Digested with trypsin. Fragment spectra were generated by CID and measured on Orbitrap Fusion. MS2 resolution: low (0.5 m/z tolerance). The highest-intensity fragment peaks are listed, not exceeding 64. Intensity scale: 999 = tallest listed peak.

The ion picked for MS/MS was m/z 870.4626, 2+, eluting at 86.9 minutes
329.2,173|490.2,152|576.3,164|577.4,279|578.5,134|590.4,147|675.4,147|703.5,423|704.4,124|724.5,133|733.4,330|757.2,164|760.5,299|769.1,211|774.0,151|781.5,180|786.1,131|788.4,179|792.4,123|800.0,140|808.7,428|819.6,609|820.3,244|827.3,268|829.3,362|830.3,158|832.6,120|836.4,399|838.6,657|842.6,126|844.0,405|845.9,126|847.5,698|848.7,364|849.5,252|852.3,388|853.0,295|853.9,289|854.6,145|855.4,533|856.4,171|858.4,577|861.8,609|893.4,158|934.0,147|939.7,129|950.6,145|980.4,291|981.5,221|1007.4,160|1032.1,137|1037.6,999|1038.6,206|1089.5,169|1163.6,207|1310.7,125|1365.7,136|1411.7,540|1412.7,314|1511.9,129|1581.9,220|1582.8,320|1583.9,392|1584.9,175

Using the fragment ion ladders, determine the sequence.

With a charge of 2+, the precursor at m/z 870.4626 amounts to 1738.911 Da as a neutral molecule.

y series, C-terminal residue first, counted from water plus a proton (19.018):
y2 490.2: +471.2 = possibly K(+229.16) + N (order not shown)
y3 577.4: +87.2 = S
y ion 733.4: +156.0 = possibly R, or G + V (order not shown)
y ion 893.4: +160.0 = C(+57.02)
y ion 980.4: +87.0 = S
y ion 1037.6: +57.2 = G
y ion 1310.7: +273.1 = possibly C(+57.02) + L/I, or S + W (order not shown)
y ion 1411.7: +101.0 = T
Spacing between the final y ion and MH+: 328.2 = V with the terminal +229.16

b ions, from the N-terminus, starting at a proton (1.007):
b1 329.2: +328.2 = V with the terminal +229.16
b3 590.4: +261.2 = possibly C(+57.02) + T, or F + N, or M(+15.99) + N (order not shown)
b4 703.5: +113.1 = L/I
b5 760.5: +57.0 = G
b6 847.5: +87.0 = S
b7 1007.4: +159.9 = C(+57.02)
b ion 1163.6: +156.2 = possibly R, or G + V (order not shown)
Last b ion to MH+ minus water: 558.3 = a stretch that the mass alone does not identify

Across the two ladders, b 590.4 to the complement of y 1310.7: 160.2 = C(+57.02)

So far the sequence reads [+229.1629]-VTC[+57.0215]LGSC[+57.0215]{156.2}S{471.2}, with masses in place of the unread parts. L is written for L/I.

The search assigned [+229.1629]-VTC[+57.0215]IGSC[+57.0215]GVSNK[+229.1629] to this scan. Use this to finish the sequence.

The gap of 156.2 is GV, calculated 156.090.
The gap of 471.2 is NK[+229.1629], calculated 471.301.
Its calculated mass is 1738.911 Da, and the precursor gives 1738.911.

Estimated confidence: secure, 99%
Fragment annotation: y8 1037.6, b6 847.5, p-H2O++ 861.8, y11 1411.7, b4 703.5, y5 733.4, y11 13C 1412.7, b5 760.5, y7 980.4, y3 577.4, y7 13C 981.5, b9 1163.6, y8 13C 1038.6, b1 329.2, y9++ 576.3, b7 1007.4, y6 893.4, y2 490.2, b3 590.4, a4 675.4, y3 13C 578.5, y10 1310.7, b4 13C 704.4